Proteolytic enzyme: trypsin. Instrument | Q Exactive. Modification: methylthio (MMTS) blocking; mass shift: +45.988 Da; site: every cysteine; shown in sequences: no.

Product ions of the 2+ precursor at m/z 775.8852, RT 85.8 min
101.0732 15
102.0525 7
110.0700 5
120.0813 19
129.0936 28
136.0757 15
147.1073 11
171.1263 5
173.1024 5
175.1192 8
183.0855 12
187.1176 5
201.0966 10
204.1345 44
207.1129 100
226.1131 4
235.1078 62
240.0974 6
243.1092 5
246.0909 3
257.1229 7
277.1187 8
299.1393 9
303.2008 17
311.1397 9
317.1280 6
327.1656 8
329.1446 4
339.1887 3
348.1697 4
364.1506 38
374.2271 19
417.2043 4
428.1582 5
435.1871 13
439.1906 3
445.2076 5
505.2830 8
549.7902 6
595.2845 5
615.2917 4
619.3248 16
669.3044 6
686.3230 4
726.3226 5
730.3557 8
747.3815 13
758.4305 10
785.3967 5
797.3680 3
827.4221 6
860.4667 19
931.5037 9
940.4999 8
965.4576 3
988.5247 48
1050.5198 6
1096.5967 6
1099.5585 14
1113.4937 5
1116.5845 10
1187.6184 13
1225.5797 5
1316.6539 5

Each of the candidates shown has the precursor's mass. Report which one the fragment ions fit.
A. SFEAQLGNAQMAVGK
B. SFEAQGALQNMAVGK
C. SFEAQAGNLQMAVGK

The answer is B. Ion matches (b and y): 10 for A, 14 for B and 11 for C.

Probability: 0.99
Peak annotations:
ion	m/z
immonium F	120.0813
y2	204.1345
a2	207.1129
b2	235.1078
internal-QN	243.1092
internal-NM	246.0909
internal-AQG	257.1229
internal-FE	277.1187
y3	303.2008
internal-NMA	317.1280
internal-EAQ	329.1446
b3	364.1506
b4	435.1871
y5	505.2830
y6	619.3248
y7-17	730.3557
y7	747.3815
y8	860.4667
y9	931.5037
y10	988.5247
y11-17	1099.5585
y11	1116.5845
y12	1187.6184
y13	1316.6539